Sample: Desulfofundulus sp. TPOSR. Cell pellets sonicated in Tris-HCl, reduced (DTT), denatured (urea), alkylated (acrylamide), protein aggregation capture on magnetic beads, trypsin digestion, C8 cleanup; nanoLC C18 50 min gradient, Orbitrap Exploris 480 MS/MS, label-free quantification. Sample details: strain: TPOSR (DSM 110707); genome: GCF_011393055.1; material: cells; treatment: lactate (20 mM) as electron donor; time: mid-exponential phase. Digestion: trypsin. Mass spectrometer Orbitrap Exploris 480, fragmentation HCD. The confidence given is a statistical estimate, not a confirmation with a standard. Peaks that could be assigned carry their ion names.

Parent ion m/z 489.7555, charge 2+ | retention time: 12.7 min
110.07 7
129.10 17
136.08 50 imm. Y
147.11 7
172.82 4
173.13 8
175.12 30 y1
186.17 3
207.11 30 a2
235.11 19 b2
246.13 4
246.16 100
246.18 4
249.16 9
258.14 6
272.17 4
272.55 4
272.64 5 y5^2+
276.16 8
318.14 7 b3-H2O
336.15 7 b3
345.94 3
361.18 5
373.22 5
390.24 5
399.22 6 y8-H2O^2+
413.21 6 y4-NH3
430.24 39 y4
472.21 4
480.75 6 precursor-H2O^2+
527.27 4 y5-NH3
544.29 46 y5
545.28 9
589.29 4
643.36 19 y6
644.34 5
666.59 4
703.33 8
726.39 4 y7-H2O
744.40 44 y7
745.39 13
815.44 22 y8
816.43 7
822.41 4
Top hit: YATVNPASR
Match probability: 0.99
Close rivals: none close
Mods: none | Chemical formula: C42H67N13O14 | Source protein: Acetyl-coenzyme A carboxylase carboxyl transferase subunit beta (accD, A0A1M6K740) | Position in protein: 12-20 | Neutral mass: 977.496 Da | Order taken from the database: P6-S8